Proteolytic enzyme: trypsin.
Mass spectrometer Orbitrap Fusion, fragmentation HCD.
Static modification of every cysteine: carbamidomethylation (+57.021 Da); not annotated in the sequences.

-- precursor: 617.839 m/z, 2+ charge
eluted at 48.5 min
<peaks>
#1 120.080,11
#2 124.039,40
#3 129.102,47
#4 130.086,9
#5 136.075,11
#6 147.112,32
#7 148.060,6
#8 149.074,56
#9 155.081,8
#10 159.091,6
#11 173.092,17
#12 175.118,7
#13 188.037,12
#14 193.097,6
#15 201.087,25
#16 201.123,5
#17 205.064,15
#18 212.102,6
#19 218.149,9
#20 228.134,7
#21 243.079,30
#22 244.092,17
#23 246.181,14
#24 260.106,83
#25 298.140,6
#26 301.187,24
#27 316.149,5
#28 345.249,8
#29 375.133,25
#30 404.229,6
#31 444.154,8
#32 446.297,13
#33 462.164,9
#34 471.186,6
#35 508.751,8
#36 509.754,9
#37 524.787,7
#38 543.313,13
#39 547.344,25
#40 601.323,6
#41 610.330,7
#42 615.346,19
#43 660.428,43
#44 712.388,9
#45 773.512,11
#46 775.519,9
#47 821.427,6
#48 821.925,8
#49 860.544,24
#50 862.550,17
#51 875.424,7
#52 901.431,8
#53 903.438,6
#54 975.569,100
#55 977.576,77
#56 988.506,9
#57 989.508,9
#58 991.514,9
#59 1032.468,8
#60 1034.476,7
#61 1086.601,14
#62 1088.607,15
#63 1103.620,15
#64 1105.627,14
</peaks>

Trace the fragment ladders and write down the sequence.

Precursor (2+) at m/z 617.839: neutral mass 1233.663 Da.

y ions in order from the C-terminus, measured from water plus a proton (19.018):
y1 147.112: +128.094 = K
y2 246.181: +99.069 = V
y3 345.249: +99.068 = V
y4 446.297: +101.048 = T
y5 547.344: +101.047 = T
y6 660.428: +113.084 = L/I
y7 773.512: +113.084 = L/I
y8 860.544: +87.032 = S
y9 975.569: +115.025 = D
y10 1103.620: +128.051 = Q
Beyond the last y ion, up to the whole peptide (MH+): 131.05 = M

Beginning at a proton (1.007), read the b ions from the N-terminus:
b2 260.106: +259.099 = a gap consistent with C(+57.02) + V, or M + Q
b3 375.133: +115.027 = D
b4 462.164: +87.031 = S

Match: MQDSILTTVVK, calculated mass 1233.664 Da. These steps cannot tell L from I.

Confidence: confident, 99%
Peak annotations: 975.569: y9, 260.106: b2, 129.102: y1-18, 660.428: y6, 147.112: y1, 243.079: b2-17, 375.133: b3, 547.344: y5, 860.544: y8, 244.092: internal QD, 1103.620: y10, 246.181: y2, 1086.601: y10-17, 446.297: y4, 543.313: y10-18^2, 773.512: y7, 462.164: b4, 130.086: y1-17, 444.154: b4-18, 345.249: y3, 298.140: internal DSI-18, 316.149: internal DSI, 201.123: internal SI